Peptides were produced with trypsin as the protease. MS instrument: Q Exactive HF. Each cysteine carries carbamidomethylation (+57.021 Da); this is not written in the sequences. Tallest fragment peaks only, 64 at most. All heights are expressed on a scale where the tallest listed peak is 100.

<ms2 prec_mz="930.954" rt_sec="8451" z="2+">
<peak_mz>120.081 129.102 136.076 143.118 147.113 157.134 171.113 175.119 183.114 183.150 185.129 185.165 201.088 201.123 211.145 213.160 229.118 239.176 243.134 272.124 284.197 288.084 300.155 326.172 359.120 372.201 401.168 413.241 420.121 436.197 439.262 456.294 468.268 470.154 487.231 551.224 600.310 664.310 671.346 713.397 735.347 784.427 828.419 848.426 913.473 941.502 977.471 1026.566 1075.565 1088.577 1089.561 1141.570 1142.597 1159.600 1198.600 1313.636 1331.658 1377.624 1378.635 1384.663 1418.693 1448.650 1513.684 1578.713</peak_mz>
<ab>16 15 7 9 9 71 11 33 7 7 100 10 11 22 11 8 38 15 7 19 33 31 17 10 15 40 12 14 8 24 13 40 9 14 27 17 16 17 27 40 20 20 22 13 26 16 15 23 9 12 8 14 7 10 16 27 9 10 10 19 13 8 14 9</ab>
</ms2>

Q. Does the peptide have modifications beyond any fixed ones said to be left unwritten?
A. Yes, list deamidation on N6 and oxidation on M16.

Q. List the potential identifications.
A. ALVEAN[Deamidated]GDIELAIDNM[Oxidation]R (fairly confident)

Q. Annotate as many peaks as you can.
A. a2 (157.134); y1 (175.119); b2 (185.129); b3 (284.197); internal-N[Deamidated]GD (288.084); internal-VEA (300.155); internal-AN[Deamidated]GD (359.120); y3-CH4SO (372.201); internal-N[Deamidated]GDI (401.168); b4 (413.241); y3 (436.197); y4 (551.224); y5-CH4SO (600.310); y5 (664.310); y6-CH4SO (671.346); y6 (735.347); y7-CH4SO (784.427); y7 (848.426); y8-CH4SO (913.473); y8 (977.471); y11-CH4SO (1198.600); y12-CH4SO (1313.636); y12 (1377.624); y12 13C (1378.635); y13-CH4SO (1384.663); y13 (1448.650)